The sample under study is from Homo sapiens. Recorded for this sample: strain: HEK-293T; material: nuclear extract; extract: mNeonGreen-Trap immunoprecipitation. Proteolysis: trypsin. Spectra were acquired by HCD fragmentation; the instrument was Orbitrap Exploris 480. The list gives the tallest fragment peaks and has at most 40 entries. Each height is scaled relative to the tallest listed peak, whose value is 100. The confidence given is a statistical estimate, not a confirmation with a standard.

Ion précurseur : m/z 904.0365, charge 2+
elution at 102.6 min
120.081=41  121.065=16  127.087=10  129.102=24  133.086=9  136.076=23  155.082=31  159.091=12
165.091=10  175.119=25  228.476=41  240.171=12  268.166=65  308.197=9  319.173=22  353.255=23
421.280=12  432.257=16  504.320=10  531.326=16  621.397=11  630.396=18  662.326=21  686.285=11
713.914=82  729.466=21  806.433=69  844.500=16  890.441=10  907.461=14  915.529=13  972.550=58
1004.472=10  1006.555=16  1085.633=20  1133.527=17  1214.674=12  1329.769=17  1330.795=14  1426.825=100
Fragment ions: a2 (127.087); b2 (155.082); immonium W (159.091); y1 (175.119); a3 (240.171); b3 (268.166); int IPP (308.197); int PLIP (421.280); int PPLLSL (621.397); y13(2+) (713.914); y7 (806.433); y9 (1006.555); y12 (1329.769); y13 (1426.825)
Interpretation: GPLIPPLLSLPPPPWGR
Confidence in the match: 0.90
Modified residues: none; Molecular formula: C89H139N21O19; Calculated monoisotopic mass: 1806.0556 Da; Mass error: +1.6 ppm; Explained intensity: 48%; Cleavages seen: 7 of 16; Protein's organism: Homo sapiens